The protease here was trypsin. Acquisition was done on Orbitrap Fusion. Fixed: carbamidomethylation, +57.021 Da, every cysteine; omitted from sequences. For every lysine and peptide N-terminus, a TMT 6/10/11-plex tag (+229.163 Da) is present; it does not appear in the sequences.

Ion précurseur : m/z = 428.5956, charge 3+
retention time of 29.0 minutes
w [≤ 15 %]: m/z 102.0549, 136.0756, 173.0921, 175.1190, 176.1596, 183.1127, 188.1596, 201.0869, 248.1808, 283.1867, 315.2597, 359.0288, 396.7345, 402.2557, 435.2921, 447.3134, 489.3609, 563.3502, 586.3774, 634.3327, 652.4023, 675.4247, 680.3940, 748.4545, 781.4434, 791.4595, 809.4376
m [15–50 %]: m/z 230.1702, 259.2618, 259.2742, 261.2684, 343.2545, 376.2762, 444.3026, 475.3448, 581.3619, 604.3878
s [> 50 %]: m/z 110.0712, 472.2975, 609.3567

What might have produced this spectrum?
IEHAEVK (near certain, 99%)

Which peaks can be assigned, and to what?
{"immonium E": 102.0549, "immonium H": 110.0712, "int(AE-28)": 173.0921, "int(AE)": 201.0869, "tag ion": 230.1702, "a1": 315.2597, "b1": 343.2545, "y1": 376.2762, "a2": 444.3026, "b2": 472.2975, "y2": 475.3448, "a3": 581.3619, "y3-18": 586.3774, "y3": 604.3878, "b3": 609.3567, "a4": 652.4023, "y4": 675.4247, "b4": 680.3940, "a5": 781.4434, "b5": 809.4376}